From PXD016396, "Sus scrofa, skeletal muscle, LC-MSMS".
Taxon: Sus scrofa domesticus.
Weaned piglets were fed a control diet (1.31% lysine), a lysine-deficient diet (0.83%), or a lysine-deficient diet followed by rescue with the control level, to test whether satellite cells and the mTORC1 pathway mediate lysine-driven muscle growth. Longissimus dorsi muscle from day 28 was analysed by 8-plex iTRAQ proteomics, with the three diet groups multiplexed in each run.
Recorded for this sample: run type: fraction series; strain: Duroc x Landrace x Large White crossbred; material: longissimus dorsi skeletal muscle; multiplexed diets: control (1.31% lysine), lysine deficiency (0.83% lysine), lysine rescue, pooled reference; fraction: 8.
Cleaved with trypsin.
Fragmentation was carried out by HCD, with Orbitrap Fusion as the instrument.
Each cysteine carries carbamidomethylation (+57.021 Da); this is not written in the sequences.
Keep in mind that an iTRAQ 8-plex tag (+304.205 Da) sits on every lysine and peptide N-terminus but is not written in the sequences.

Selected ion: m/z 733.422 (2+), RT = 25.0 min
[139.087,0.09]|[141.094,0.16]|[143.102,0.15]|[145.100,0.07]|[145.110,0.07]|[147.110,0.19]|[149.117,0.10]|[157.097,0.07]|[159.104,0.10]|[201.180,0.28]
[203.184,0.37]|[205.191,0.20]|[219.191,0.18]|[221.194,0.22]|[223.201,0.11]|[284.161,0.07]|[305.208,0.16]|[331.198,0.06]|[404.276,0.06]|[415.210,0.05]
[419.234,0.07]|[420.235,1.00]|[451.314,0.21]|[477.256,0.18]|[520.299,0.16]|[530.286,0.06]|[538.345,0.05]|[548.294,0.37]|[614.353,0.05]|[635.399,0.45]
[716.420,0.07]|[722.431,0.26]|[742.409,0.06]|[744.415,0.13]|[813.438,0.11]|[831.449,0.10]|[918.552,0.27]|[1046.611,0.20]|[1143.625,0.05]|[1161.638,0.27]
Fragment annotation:
451.314 y1+ +K
538.345 y2+ +S
635.399 y3+ +P
722.431 y4+ +S
918.552 y6+ +PV
1046.611 y8+ +GA
420.235 b1+ +N(+0.98)
477.256 b2+ +G
548.294 b3+ +A
744.415 b5+ +PV
831.449 b6+ +S
530.286 b3-H2O+
813.438 b6-H2O+
520.299 a3+
716.420 a5+
Interpretation: N(+0.98)GAPVSPSK
Match confidence: firm
PTMs: deamidation on N1; Formula: C50[13C]14H108N16[15N]2O20; Monoisotopic mass: 1464.8398 Da; Explained intensity: 53%; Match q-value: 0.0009; Order not fixed by the main ion series: P4-V5